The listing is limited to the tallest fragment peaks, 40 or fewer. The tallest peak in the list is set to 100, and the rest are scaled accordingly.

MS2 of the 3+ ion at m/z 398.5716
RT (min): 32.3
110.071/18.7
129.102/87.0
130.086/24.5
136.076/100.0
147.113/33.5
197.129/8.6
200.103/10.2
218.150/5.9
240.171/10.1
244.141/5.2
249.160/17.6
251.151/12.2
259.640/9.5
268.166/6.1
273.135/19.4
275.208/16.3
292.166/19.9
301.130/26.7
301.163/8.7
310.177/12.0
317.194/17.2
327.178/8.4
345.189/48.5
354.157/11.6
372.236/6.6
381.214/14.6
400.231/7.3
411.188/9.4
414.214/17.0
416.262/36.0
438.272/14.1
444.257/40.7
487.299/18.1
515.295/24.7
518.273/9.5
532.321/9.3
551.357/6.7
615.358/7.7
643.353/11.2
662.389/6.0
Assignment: RSTVAQIYKK
Confidence: confident
Modifications: none
Formula: C53H92N16O15
Monoisotopic mass: 1192.6928 Da
Precursor error: +0.1 ppm
Cleavages seen: 8 of 9
Source protein: ATP synthase subunit alpha (atpA, Q8RGE0)
Protein positions: 202-211
Species: Fusobacterium nucleatum
Observed mass: 1192.693 Da
Order taken from the database: R1-S2
Peak annotations: y1 at 147.113 | y2 at 275.208 | y3 at 438.272 | y4 at 551.357 | b2 at 244.141 | b3 at 345.189 | b4 at 444.257 | b5 at 515.295 | b6 at 643.353 | y1-H2O at 129.102 | y1-NH3 at 130.086 | y5-NH3 at 662.389 | b3-H2O at 327.178 | a3 at 317.194 | a4 at 416.262 | a5 at 487.299 | a6 at 615.358 | internal AQ at 200.103 | internal YK at 292.166 | imm(Y) at 136.076

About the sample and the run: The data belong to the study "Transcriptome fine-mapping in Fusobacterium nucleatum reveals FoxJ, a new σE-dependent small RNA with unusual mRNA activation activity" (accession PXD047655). Source organism: Fusobacterium nucleatum subsp. nucleatum ATCC 23726. Sample conditions: strain: ATCC 23726; material: cells; genome: NZ_CP028109.1. Digestion of the proteins employed trypsin. Note that the data were acquired on Orbitrap Fusion with HCD fragmentation.